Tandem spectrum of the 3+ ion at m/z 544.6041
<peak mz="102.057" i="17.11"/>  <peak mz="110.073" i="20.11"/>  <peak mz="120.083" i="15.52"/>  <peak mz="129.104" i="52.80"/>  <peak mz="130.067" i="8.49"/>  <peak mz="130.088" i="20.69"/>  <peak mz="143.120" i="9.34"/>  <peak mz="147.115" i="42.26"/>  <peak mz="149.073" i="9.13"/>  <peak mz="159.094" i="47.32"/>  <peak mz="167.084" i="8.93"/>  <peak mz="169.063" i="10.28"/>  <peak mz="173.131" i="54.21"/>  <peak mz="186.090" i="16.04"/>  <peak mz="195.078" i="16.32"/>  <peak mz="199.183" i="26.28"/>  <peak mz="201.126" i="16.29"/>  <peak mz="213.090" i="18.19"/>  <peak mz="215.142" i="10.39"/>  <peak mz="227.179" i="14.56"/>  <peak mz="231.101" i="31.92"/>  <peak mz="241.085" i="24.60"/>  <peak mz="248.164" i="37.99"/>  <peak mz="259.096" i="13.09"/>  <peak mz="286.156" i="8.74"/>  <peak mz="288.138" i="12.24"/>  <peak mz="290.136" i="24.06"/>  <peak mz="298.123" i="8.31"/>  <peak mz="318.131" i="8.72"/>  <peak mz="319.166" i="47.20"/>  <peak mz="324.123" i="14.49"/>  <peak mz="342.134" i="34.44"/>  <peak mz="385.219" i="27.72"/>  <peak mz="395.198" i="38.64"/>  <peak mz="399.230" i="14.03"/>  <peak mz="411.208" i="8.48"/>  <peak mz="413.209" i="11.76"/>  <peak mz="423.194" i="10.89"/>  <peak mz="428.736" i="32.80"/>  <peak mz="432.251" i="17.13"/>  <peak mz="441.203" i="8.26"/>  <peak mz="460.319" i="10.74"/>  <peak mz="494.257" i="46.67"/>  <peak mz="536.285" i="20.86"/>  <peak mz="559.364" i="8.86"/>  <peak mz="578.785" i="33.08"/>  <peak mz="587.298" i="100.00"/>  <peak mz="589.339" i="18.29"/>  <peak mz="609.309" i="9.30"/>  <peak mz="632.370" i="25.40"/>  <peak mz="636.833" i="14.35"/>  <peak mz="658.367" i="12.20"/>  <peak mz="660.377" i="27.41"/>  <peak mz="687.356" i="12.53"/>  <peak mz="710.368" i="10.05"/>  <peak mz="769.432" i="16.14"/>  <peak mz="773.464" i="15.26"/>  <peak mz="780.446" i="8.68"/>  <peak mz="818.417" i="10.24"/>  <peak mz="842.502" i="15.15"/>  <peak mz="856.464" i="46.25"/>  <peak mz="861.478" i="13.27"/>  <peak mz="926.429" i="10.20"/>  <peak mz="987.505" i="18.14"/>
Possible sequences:
#1 EETVWMSHGDLVTK [0.99]
Chemical formula: C71H110N18O24S
Calculated mass: 1630.7661 Da
Explained intensity: 61%
Protein: GMP synthase [glutamine-hydrolyzing] (guaA, A0A5F0MV55)
Residues: 126-139
Organism: Carnobacterium divergens
Order not fixed by the main ion series: G9-D10, L11-V12
Ion assignments:
y1	147.115
y2	248.164
y4	460.319
y6	632.370
y7	769.432
y7^2	385.219
y8	856.464
y8^2	428.736
y9	987.505
y9^2	494.257
y10^2	587.298
y11^2	636.833
y12^2	687.356
b2	259.096
y1-H2O	129.104
y1-NH3	130.088
y10-NH3^2	578.785
b2-H2O	241.085
b3-H2O	342.134
b4-H2O	441.203
a1	102.057
a2	231.101
internal TV-CO	173.131
internal TV	201.126
internal WM-CO	290.136
internal WM	318.131
immonium H	110.073
immonium W	159.094

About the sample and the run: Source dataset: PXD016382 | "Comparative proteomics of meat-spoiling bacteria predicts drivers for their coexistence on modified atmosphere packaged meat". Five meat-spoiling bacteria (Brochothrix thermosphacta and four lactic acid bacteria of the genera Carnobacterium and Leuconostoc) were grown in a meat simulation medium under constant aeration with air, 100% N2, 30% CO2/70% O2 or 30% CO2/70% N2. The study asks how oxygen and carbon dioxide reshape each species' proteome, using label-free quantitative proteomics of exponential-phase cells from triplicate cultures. Recorded for this sample: material: bacterial cells; medium: meat simulation medium; time: exponential growth phase. Digested with trypsin. Instrument and fragmentation method: Q Exactive HF-X, HCD.